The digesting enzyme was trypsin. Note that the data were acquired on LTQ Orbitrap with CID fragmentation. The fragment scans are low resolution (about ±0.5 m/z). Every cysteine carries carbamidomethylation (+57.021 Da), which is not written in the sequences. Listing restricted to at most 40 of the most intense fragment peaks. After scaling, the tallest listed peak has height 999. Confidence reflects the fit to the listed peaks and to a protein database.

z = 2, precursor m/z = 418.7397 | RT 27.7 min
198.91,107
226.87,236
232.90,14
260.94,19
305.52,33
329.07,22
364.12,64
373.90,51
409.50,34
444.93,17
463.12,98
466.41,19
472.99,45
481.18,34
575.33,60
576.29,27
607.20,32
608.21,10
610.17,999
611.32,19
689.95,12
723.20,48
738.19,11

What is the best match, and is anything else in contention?
ILFVGCK
Match confidence: confident
Competing matches: none found

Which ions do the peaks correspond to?
| m/z | ion |
|---|---|
| 198.91 | a2 |
| 226.87 | b2 |
| 305.52 | y5^2 |
| 364.12 | y3 |
| 373.90 | b3 |
| 409.50 | precursor-18^2 |
| 463.12 | y4 |
| 472.99 | b4 |
| 610.17 | y5 |
| 611.32 | y5 isotope |
| 723.20 | y6 |

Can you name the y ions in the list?
y3, y4, y5 and y6.

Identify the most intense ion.
mz=610.17; ion=y5; description=the last 5 residues (FVGCK), charge 1+